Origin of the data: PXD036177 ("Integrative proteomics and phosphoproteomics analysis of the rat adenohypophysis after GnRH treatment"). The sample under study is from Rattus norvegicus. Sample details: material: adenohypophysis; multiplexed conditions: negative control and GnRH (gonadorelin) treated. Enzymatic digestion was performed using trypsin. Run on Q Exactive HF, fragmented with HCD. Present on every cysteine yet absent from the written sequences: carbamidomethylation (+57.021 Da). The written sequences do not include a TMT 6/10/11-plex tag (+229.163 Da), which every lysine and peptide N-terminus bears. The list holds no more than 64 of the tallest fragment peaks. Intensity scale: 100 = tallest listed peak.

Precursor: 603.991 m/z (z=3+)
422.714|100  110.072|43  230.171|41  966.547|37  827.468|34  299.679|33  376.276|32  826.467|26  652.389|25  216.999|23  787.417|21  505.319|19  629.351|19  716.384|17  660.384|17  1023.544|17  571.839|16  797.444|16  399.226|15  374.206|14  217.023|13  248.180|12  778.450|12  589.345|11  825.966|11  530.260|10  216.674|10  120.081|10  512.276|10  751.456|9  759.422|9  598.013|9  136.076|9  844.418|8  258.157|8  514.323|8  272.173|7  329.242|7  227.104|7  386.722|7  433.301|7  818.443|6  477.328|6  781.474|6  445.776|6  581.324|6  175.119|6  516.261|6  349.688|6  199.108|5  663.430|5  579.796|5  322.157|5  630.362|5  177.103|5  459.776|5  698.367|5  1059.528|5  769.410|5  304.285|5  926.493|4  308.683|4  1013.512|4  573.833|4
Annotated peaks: 376.276 y1 | 505.319 y2 | 652.389 y3 | 751.456 y4 | 966.547 y6 | 299.679 b3(2+) | 844.418 b5 | 422.714 b5(2+) | 530.260 b7(2+) | 579.796 b8(2+) | 581.324 b3-NH3 | 120.081 immonium F | 230.171 tag ion
Candidate: RPDMN[Deamidated]SQVFEK
Match probability: 0.99
Molecular formula: C73[13C]8H130N18[15N]2O24S | Bond coverage: 6 of 10 | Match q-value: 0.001 | Stretches of unproven order: R1-D3, M4-N5, S6-Q7